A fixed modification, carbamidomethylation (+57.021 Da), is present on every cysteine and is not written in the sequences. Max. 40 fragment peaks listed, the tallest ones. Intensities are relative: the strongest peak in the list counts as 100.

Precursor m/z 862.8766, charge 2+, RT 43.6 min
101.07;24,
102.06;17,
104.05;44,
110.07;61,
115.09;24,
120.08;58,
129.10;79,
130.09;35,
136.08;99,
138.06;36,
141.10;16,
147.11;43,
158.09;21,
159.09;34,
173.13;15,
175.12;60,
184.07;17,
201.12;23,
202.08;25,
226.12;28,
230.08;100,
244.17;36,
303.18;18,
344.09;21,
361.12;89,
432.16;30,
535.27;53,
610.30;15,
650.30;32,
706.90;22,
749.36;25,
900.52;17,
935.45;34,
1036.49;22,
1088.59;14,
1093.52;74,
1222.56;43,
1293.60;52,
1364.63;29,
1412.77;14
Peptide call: NDMAAEGTWVDMTGAR
Chance of being right: 99%
Explained intensity: 55%; Cleavages seen: 12 of 15; From protein: Tetranectin (CLEC3B, P05452); Position in protein: 136-151; Protein's organism: Homo sapiens; Precursor neutral mass: 1723.739 Da
Identified fragments: 102.06 is E immonium, 104.05 is M immonium, 158.09 is y1-NH3, 159.09 is W immonium, 175.12 is y1, 202.08 is a2, 230.08 is b2, 303.18 is y3, 344.09 is b3-NH3, 361.12 is b3, 432.16 is b4, 535.27 is y5, 650.30 is y6, 749.36 is y7, 935.45 is y8, 1036.49 is y9, 1093.52 is y10, 1222.56 is y11, 1293.60 is y12, 1364.63 is y13

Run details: Sample source (organism): Homo sapiens. Trypsin digestion, strong anion exchange enrichment with 0.4/0.8/1.6 M NaCl elution, chondroitinase ABC partial depolymerization; LC-MS/MS with HCD on Q Exactive (some on Orbitrap Fusion); variable collision energy and sodium adducts. The sample: material: cerebrospinal fluid; extract: strong anion exchange eluate, 0.8 M NaCl, chondroitinase ABC; method: Q Exactive, HCD. Fragmentation was done with HCD.